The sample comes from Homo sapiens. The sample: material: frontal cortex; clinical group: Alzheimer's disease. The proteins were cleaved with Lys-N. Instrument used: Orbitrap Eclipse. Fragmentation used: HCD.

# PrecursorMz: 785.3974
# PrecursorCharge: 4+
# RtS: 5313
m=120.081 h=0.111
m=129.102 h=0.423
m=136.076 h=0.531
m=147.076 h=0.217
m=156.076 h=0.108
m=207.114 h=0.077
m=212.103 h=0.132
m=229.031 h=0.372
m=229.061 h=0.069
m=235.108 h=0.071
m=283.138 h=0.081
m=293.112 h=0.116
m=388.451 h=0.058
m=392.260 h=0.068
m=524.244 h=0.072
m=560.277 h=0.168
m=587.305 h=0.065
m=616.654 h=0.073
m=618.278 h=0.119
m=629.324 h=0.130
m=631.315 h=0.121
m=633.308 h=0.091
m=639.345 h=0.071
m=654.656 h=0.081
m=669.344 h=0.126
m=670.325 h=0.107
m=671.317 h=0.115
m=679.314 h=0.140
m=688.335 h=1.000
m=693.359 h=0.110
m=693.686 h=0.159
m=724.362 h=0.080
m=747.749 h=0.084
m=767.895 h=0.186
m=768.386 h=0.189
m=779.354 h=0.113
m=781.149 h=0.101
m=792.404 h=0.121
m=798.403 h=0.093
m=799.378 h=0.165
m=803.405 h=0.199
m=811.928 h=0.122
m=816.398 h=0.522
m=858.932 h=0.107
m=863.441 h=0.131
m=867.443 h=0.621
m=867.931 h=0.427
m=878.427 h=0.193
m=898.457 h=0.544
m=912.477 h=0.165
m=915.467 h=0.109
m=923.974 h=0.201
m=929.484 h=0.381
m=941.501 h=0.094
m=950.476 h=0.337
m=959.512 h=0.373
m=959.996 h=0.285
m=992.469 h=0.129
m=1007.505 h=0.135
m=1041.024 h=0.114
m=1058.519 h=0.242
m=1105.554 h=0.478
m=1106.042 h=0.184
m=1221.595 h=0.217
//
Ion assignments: 688.335: y6, 867.443: b16++, 136.076: Y immonium, 816.398: y7, 1105.554: b10, 929.484: y8, 959.512: b18++, 950.476: b18-H2O++, 1058.519: y9, 1221.595: y10, 147.076: y1, 923.974: b17++, 803.405: b15++, 878.427: b8, 767.895: b14++, 560.277: y4, 799.378: y7-NH3, 912.477: b25+++, 992.469: b9, 631.315: y5, 293.112: int. YE, 671.317: y6-NH3, 1041.024: b19++, 779.354: b7, 120.081: F immonium, 915.467: b17-NH3++, 670.325: y6-H2O, 858.932: b16-NH3++, 781.149: precursor-NH3++++, 207.114: int. FS-CO, 235.108: int. FS
Candidate sequences:
1. KSAFSEEVNIKTAEAQLAYELQGAREQQ | 0.99
Chemical formula: C135H216N38O48 | Calculated mass: 3137.5629 Da | Mass error: -0.8 ppm | Measured neutral mass: 3137.560 Da | Order not fixed by the main ion series: K1-E7, K11-E14, E26-Q27